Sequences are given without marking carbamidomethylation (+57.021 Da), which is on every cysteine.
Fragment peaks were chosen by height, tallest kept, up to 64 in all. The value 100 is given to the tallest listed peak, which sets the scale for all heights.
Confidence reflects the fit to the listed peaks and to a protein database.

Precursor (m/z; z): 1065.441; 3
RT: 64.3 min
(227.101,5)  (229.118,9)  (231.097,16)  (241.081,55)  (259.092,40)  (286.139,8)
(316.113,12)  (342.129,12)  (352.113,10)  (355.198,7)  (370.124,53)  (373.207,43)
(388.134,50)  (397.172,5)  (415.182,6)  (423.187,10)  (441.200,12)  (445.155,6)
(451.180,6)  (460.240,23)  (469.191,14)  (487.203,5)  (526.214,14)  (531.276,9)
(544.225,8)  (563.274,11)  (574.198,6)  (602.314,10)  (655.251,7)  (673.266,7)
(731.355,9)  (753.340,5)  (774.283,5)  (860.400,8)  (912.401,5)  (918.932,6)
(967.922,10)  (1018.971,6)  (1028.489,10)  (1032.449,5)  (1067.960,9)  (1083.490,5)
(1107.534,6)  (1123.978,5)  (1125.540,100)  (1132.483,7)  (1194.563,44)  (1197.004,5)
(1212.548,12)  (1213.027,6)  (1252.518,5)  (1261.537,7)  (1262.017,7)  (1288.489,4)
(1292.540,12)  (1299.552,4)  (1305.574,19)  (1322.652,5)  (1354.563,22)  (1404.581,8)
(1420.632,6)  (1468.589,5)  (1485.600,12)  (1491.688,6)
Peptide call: EEEVGEEEEAEGGEEAAKS[Phospho]PPAEEAASPEK
ID confidence: firm, 99%
Chemical formula: C127H197N32O62P
Intensity explained: 84%
Organism: Macaca mulatta
Residues the ladder does not order: G12-A17, P21-A22, P28-K30
Fragment assignments:
| m/z | ion |
|---|---|
| 1125.540 | y11 |
| 241.081 | b2-H2O |
| 370.124 | b3-H2O |
| 388.134 | b3 |
| 1194.563 | y12-H3PO4 |
| 373.207 | y3 |
| 259.092 | b2 |
| 460.240 | y4 |
| 1354.563 | y26^2 |
| 1305.574 | y26-H3PO4^2 |
| 231.097 | a2 |
| 526.214 | b5-H2O |
| 469.191 | b4-H2O |
| 1292.540 | y12 |
| 316.113 | int. GEE |
| 563.274 | y11^2 |
| 1028.489 | y10 |
| 967.922 | y19^2 |
| 602.314 | y6 |
| 1067.960 | y21^2 |
| 531.276 | y5 |
| 731.355 | y7 |
| 229.118 | int. EV |
| 544.225 | b5 |
| 286.139 | int. EVG |
| 860.400 | y8 |
| 655.251 | b6-H2O |
| 355.198 | y3-H2O |
| 673.266 | b6 |
| 1132.483 | y22^2 |
| 1018.971 | y21-H3PO4^2 |
| 445.155 | int. GEEE |
| 918.932 | y19-H3PO4^2 |
| 1420.632 | y13 |
| 1107.534 | y11-H2O |
| 415.182 | int. EEVG |
| 1252.518 | y24-H2O^2 |
| 227.101 | int. PE |
| 1032.449 | y20^2 |
| 1083.490 | y22-H3PO4^2 |
| 1123.978 | y22-NH3^2 |
| 1197.004 | y23^2 |
| 1322.652 | y13-H3PO4 |
| 487.203 | b4 |
| 1288.489 | b24-NH3^2 |

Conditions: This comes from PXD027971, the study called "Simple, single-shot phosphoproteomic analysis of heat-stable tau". The study's record names Macaca mulatta and Rattus norvegicus. Recorded for this sample: material: dorsolateral prefrontal cortex; time: 28.6 years of age; age group: aged; extract: heat-stable fraction, TiO2 phosphopeptide enrichment. Proteins were digested with trypsin. The data come from Q Exactive.